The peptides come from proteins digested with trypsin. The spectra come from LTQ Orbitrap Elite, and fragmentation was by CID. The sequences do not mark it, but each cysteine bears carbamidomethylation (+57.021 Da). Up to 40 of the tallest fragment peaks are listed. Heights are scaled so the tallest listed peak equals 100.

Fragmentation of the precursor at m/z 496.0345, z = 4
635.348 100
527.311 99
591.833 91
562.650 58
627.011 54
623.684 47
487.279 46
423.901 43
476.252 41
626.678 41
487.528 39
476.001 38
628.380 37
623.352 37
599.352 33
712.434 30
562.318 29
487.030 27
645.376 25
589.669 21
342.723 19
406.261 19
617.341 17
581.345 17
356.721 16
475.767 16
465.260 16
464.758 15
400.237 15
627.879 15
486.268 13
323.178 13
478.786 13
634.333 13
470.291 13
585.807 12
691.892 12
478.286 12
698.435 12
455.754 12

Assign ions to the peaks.
  698.44 y6
  406.26 y7++
  470.29 y8++
  527.31 y9++
  591.83 y10++
  635.35 y11++
  423.90 y11+++
  691.89 y12++
  589.67 y15+++
  623.35 y16+++
  599.35 b5
  712.43 b6
  356.72 b6++
  400.24 b7++
  464.76 b8++
  585.81 b10++
  581.35 b5-H2O
  455.75 b8-H2O++
  486.27 TRLD internal
  465.26 b8++ isotope
  623.68 y16+++ isotope

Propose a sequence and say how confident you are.
LTRLDLSENQIQGIPRK
P(correct): 99%
Other contenders: none close